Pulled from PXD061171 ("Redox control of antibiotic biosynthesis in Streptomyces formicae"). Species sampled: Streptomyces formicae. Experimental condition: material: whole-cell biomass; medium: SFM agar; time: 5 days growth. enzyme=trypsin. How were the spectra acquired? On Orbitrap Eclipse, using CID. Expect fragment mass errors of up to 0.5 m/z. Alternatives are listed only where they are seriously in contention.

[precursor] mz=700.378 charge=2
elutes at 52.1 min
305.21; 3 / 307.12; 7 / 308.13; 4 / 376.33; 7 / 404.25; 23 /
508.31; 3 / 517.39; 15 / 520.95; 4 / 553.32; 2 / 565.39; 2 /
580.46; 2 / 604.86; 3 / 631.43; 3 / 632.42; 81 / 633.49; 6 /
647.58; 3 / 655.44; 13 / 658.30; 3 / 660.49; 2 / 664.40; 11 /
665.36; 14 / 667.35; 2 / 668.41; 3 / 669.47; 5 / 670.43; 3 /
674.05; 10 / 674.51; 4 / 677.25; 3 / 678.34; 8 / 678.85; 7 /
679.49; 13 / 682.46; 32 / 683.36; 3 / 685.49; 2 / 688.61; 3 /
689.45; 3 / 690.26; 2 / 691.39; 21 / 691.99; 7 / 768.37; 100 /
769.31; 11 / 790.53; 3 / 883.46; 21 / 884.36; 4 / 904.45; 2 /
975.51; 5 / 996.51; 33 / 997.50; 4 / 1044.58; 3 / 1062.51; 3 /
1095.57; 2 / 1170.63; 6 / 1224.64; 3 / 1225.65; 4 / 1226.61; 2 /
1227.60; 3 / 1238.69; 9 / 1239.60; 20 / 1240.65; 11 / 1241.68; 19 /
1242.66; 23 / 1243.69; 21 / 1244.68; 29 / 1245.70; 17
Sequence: (+304.21)-VIDGTGGASYR, firm, 99%
Elemental formula: C54[13C]7H99N15[15N]2O20; Calculated mass: 1398.7428 Da; Order not fixed by the main ion series: none
Identified fragments: y8 at 768.37; b3 at 632.42; y10 at 996.51; b1 at 404.25; p-H2O^2 at 691.39; y9 at 883.46; b2 at 517.39; y8 M+1 at 769.31; a1 at 376.33; b3 M+1 at 633.49; b8 at 975.51; y10 M+1 at 997.50; y9 M+1 at 884.36; b10 at 1225.65; b9-H2O at 1044.58; b9 at 1062.51; b4 at 689.45; b5 at 790.53; y5 at 553.32; b7 at 904.45; b10 M+1 at 1226.61